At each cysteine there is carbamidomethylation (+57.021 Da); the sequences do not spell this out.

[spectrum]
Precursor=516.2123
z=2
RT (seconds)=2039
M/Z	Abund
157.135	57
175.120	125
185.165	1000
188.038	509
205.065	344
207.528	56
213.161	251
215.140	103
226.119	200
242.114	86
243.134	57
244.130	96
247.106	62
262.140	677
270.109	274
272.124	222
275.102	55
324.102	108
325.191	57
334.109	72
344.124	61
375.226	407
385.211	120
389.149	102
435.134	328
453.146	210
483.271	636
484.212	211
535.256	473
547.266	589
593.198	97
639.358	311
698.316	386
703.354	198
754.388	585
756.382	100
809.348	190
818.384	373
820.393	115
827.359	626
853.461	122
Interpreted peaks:
262.140  y2 +DK
375.226  y3 +I
535.256  y4 +C
698.316  y5 +Y
827.359  y6 +E
205.065  b2 +GM(+15.99)
334.109  b3 +E
244.130  y2-H2O
809.348  y6-H2O
270.109  b3-CH4SO
484.212  prec-CH4SO++
389.149  int(CID)
435.134  int(EYC-H2O)
453.146  int(EYC)
What it could be: {"GM(+15.99)EYCIDK": "99%"}
PTMs: oxidation on M2
Formula: C42H66N10O16S2
Monoisotopic mass: 1030.4100 Da
Mass error: +0.1 ppm
Share of listed intensity explained: 41%
Bonds covered: 5 of 7
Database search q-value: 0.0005
Residues the ladder does not order: G1-M2, D7-K8

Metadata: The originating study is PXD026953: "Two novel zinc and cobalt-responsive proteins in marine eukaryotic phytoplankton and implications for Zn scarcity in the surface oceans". Sample details: organism: Thalassiosira pseudonana; strain: CCMP1335; material: whole cells; treatment: cobalt added (no zinc); time: log phase; medium: EDTA-buffered trace metal seawater medium. Cleaved with trypsin. The instrument used was Q Exactive.